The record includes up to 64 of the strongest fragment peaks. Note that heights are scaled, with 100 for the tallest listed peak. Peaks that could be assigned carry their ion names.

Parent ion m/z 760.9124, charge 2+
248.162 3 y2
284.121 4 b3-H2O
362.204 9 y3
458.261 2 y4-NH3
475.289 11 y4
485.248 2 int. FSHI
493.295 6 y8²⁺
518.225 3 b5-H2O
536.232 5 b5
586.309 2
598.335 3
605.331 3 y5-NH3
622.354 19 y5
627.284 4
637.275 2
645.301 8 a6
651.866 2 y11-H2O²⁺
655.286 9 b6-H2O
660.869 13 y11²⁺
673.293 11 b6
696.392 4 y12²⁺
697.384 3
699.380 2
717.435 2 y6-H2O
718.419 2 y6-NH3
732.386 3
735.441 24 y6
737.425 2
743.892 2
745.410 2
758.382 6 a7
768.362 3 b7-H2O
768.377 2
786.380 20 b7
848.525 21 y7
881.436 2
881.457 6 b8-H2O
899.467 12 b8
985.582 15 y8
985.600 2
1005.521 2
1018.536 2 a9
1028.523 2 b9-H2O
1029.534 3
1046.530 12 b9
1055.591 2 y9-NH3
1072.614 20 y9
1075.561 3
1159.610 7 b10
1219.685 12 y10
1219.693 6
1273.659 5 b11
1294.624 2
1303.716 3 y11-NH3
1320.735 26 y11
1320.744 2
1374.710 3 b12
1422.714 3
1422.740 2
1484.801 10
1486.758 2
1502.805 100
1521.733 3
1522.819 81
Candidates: {"EATFSHILFLNTK": "99%"}
Modifications: none
Chemical formula: C71H109N17O20
Calculated mass: 1519.8035 Da
Matched intensity: 56%
Bond coverage: 12 of 12
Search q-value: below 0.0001
Residues whose order the peaks leave open: none

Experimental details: Source organism: Chryseobacterium nematophagum. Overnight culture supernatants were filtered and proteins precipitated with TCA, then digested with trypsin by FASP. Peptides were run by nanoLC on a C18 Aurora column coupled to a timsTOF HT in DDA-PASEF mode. Peptides were generated by digestion with trypsin. MS instrument: timsTOF HT.